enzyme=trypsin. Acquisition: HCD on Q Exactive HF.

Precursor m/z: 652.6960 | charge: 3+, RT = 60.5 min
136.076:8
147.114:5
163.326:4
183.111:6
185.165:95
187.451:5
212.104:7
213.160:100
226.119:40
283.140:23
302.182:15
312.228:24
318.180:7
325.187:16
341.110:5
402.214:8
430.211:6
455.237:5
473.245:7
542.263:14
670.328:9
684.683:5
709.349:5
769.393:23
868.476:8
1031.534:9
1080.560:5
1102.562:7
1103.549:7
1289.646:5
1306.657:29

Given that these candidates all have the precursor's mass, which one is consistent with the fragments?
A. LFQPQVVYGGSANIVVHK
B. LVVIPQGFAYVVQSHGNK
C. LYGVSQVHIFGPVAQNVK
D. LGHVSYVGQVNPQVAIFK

Which one? B, LVVIPQGFAYVVQSHGNK. Number of matched b and y ions: 1 for A, 12 for B, 1 for C and 1 for D.

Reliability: 99%
Assignments:
147.114	y1
318.180	y3
455.237	y4
542.263	y5
670.328	y6
769.393	y7
868.476	y8
1031.534	y9
1102.562	y10
1306.657	y12
213.160	b2
312.228	b3
1289.646	y12-NH3
709.349	y13-NH3^2+
185.165	a2
226.119	int PQ
283.140	int PQG
430.211	int PQGF
136.076	Imm-Y